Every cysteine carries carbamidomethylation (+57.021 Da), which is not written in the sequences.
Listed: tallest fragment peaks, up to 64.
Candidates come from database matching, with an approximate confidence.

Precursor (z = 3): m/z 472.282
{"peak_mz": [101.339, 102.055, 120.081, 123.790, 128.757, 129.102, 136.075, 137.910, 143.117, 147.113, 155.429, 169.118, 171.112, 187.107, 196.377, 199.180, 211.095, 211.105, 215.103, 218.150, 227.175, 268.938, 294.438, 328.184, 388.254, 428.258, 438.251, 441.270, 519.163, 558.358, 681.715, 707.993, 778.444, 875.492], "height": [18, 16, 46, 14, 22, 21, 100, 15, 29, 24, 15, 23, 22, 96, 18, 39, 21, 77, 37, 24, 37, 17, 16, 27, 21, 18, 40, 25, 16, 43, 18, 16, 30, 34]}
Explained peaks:
147.113,y1 +K
218.150,y2 +A
388.254,y4 +AV
558.358,y6 +GL
778.444,y8 +GY
875.492,y9 +P
438.251,y9++
215.103,b2 +DV
328.184,b3 +I
441.270,b4 +I
129.102,y1-H2O
187.107,a2
143.117,int(GL-CO)
171.112,int(GL)
199.180,int(II-CO)
227.175,int(II)
136.075,imm. Y
Peptide candidates:
* DVIIVPGYGLAVAK	very strong, 99%
Chemical formula: C67H111N15O18; Calculated mass: 1413.8232 Da; Intensity explained: 63%; Backbone bonds with an ion: 9 of 13; Observed mass: 1413.824 Da

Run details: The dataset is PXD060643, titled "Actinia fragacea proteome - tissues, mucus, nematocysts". Sample: Actinia fragacea. The sample: material: nematocysts; extract: SDT buffer protein extract, trypsin digest. The proteins had been digested by trypsin. Data acquired on Q Exactive HF.